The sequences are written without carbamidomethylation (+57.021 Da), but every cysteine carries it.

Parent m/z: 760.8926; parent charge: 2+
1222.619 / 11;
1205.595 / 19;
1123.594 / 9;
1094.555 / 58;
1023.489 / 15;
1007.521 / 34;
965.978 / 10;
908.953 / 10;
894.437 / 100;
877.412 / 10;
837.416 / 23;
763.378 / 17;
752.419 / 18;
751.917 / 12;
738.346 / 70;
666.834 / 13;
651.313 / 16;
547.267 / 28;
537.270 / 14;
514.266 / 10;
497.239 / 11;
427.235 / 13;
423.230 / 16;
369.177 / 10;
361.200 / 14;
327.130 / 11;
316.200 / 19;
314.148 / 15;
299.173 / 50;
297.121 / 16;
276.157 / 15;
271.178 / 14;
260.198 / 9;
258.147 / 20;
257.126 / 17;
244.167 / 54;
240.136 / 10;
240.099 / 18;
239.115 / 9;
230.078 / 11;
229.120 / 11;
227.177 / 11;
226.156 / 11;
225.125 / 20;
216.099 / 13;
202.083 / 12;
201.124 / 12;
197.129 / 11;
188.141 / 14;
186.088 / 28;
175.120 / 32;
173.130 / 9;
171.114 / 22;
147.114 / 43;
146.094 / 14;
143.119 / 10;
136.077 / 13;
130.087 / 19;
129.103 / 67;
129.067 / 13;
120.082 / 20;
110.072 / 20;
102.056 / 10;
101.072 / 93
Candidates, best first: {"LGQQSLGVSNNFEK": "99%"}
Modified residues: none | Formula: C65H105N19O23 | Calculated mass: 1519.7631 Da | Matched intensity: 66% | From protein: Proteasome subunit beta (PUP3, A0A1D8PRB6) | Protein positions: 29-42 | Observed mass: 1519.771 Da | Residues the ladder does not order: L1-G2
Assignments:
1222.619 / 11 = y11;
1205.595 / 19 = y11-NH3;
1123.594 / 9 = ?;
1094.555 / 58 = y10;
1023.489 / 15 = ?;
1007.521 / 34 = y9;
965.978 / 10 = ?;
908.953 / 10 = ?;
894.437 / 100 = y8;
877.412 / 10 = y8-NH3;
837.416 / 23 = y7;
763.378 / 17 = ?;
752.419 / 18 = ?;
751.917 / 12 = ?;
738.346 / 70 = y6;
666.834 / 13 = y12-H2O++;
651.313 / 16 = y5;
547.267 / 28 = ?;
537.270 / 14 = y4;
514.266 / 10 = b5;
497.239 / 11 = b5-NH3;
427.235 / 13 = b4;
423.230 / 16 = y3;
369.177 / 10 = ?;
361.200 / 14 = ?;
327.130 / 11 = ?;
316.200 / 19 = ?;
314.148 / 15 = int GQQ;
299.173 / 50 = b3;
297.121 / 16 = ?;
276.157 / 15 = y2;
271.178 / 14 = a3;
260.198 / 9 = ?;
258.147 / 20 = y2-H2O;
257.126 / 17 = int QQ;
244.167 / 54 = ?;
240.136 / 10 = ?;
240.099 / 18 = ?;
239.115 / 9 = ?;
230.078 / 11 = ?;
229.120 / 11 = ?;
227.177 / 11 = ?;
226.156 / 11 = ?;
225.125 / 20 = ?;
216.099 / 13 = int QS;
202.083 / 12 = int SN;
201.124 / 12 = int SL;
197.129 / 11 = ?;
188.141 / 14 = ?;
186.088 / 28 = int GQ;
175.120 / 32 = ?;
173.130 / 9 = int SL-CO;
171.114 / 22 = b2;
147.114 / 43 = y1;
146.094 / 14 = ?;
143.119 / 10 = a2;
136.077 / 13 = ?;
130.087 / 19 = y1-NH3;
129.103 / 67 = y1-H2O;
129.067 / 13 = ?;
120.082 / 20 = imm(F);
110.072 / 20 = ?;
102.056 / 10 = imm(E);
101.072 / 93 = imm(Q)

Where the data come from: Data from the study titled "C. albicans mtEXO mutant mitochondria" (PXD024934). The sample derives from Candida albicans. Sample details: material: isolated mitochondria; extract: FASP trypsin digest. The sample was digested using trypsin. Peptides were fragmented with HCD and the spectra were recorded on LTQ Orbitrap Elite.